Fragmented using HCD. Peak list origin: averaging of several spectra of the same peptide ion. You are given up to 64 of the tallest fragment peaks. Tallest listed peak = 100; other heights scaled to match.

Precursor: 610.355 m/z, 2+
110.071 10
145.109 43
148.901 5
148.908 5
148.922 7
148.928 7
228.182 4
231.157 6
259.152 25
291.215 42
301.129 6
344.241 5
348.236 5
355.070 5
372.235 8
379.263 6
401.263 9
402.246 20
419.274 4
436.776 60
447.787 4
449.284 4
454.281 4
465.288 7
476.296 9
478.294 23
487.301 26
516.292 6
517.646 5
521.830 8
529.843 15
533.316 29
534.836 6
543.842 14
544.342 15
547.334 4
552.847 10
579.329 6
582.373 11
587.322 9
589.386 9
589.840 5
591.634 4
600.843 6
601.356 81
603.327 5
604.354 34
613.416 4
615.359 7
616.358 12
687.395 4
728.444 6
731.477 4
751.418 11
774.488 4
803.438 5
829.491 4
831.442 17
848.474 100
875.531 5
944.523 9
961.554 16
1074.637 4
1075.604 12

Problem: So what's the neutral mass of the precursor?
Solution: Result 1218.695 Da; calc: (m/z − 1.00728) × 2.

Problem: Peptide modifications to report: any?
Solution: Yes, namely an iTRAQ 4-plex tag on the N-terminus and an iTRAQ 4-plex tag on K8.

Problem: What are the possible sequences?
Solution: (+144.10)-NLPFANQK(+144.10) (prob. 0.99)

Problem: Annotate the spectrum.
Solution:
  145.11 whole tag
  231.16 a1
  259.15 b1
  291.22 y1
  344.24 a2
  372.24 b2
  401.26 y2-H2O
  402.25 y2-NH3
  419.27 y2
  516.29 y3-NH3
  533.32 y3
  587.32 y4-NH3
  601.36 p-H2O++
  604.35 y4
  616.36 b4
  687.40 b5
  751.42 y5
  831.44 y6-NH3
  848.47 y6
  944.52 y7-NH3
  961.55 y7

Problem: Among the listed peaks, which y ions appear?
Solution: y1, y2, y3, y4, y5, y6 and y7.

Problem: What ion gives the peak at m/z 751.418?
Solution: At m/z 751.418 the ion is y5, which denotes the last 5 residues (FANQK), charge 1+.

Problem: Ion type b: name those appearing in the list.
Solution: b1, b2, b4 and b5.